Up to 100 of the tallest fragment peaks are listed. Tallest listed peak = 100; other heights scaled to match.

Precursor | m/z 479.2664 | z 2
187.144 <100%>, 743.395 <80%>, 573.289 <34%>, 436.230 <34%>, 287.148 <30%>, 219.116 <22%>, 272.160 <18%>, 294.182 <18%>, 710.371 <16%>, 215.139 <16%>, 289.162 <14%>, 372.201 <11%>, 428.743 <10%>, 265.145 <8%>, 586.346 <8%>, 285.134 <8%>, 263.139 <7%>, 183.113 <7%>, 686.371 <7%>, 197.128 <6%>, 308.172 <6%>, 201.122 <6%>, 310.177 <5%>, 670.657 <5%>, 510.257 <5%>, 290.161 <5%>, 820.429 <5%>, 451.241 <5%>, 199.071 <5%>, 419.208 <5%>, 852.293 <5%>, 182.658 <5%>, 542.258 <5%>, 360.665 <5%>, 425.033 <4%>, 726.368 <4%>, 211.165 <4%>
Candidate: TIGLHFGGR [confident]
Modifications: none
Chemical formula: C43H68N14O11
Matched intensity: 71%
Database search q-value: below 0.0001
Protein match: Chromosomal replication initiator protein DnaA (dnaA, Q8KGG6)
Position in protein: 447-455
Organism: Chlorobaculum tepidum
Precursor neutral mass: 956.518 Da
Order taken from the database: G7-R9
Matched peaks: a2 187.144; b2-18 197.128; b2 215.139; b3 272.160; HF internal 285.134; y5^2+ 287.148; y3 289.162; GLH internal 308.172; y7^2+ 372.201; y4-17 419.208; y8^2+ 428.743; y4 436.230; y5 573.289; y6 686.371; y7-17 726.368; y7 743.395

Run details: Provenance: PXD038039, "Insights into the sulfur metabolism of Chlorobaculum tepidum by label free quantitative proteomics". Species of origin: Chlorobaculum tepidum TLS. Conditions of this sample: material: whole cell lysate; time: 20 hours post incubation. The protein sample was treated with trypsin for digestion. Tandem mass spectra were obtained by HCD.